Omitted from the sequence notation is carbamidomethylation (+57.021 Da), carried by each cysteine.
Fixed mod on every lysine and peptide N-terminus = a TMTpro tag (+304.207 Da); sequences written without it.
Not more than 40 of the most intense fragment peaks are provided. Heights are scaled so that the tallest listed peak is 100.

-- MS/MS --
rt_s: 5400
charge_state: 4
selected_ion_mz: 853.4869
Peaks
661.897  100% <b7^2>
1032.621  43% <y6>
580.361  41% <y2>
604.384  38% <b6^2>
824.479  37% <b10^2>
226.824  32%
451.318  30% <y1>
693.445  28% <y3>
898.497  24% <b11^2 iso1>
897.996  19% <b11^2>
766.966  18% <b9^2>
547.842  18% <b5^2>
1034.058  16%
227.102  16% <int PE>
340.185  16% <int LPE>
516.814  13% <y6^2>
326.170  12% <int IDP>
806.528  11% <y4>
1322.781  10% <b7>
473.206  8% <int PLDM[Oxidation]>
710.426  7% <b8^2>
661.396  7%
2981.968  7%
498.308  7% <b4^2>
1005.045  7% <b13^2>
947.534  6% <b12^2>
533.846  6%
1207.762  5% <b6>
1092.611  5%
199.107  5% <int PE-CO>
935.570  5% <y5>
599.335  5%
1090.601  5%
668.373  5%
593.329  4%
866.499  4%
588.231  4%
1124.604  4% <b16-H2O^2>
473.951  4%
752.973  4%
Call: SKGNVIDPLDM[Oxidation]VDGISLPELLEK [0.99]
Monoisotopic mass: 3409.9200 Da
Mass error: -0.4 ppm
Explained intensity: 83%
Backbone bonds with an ion: 16 of 22
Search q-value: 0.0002
Measured neutral mass: 3409.918 Da
Order not fixed by the main ion series: S1-N4, G14-L17

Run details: The proteins were cleaved with trypsin. The peptides were measured on Orbitrap Fusion Lumos.